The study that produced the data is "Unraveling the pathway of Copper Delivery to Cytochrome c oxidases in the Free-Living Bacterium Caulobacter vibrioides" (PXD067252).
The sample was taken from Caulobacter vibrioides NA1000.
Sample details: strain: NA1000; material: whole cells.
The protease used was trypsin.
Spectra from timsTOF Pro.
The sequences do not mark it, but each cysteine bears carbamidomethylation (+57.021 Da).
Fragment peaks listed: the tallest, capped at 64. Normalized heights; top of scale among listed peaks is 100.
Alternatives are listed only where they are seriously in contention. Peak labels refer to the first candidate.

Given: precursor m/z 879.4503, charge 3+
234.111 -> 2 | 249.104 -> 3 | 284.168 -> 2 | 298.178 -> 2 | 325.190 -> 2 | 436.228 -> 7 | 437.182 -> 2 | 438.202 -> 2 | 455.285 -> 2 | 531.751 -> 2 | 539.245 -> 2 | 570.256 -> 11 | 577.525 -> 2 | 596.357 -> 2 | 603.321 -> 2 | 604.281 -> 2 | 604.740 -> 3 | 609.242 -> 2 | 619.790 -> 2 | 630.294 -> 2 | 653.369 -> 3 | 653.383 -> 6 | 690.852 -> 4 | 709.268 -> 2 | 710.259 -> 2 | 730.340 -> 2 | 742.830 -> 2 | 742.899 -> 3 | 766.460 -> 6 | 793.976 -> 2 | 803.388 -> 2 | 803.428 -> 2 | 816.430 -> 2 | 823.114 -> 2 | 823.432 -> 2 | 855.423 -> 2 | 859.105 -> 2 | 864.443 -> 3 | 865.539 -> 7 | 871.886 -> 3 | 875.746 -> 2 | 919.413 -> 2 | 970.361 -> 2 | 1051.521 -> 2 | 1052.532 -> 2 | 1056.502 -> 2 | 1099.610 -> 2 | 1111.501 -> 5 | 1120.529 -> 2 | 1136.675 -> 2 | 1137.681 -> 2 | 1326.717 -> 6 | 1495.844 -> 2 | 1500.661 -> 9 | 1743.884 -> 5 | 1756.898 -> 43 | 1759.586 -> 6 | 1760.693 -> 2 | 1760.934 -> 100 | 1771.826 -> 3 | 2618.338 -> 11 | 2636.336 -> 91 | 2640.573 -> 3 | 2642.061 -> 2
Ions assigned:
  284.168 y2
  570.256 b10-18^2
  596.357 y5
  619.790 b11-18^2
  653.369 y6
  766.460 y7
  865.539 y8
  919.413 b8
  1120.529 b21^2
  1136.675 y11
  1137.681 y11 13C
  1500.661 b13
  1771.826 b16
  2636.336 precursor
Sequence: GDLHIDMHHTVEDTGIVLGQAIHK
P(correct): 0.90
Modifications: none | Formula: C114H182N34O36S | Calculated monoisotopic mass: 2635.3177 Da | Error: +4.3 ppm | Explained intensity: 34% | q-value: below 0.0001 | From protein: Imidazoleglycerol-phosphate dehydratase (hisB, B8GW12) | Protein's organism: Caulobacter vibrioides | Precursor neutral mass: 2635.329 Da | Order not shown by the fragments: G1-H8, H9-D13, T14-I16, Q20-A21, H23-K24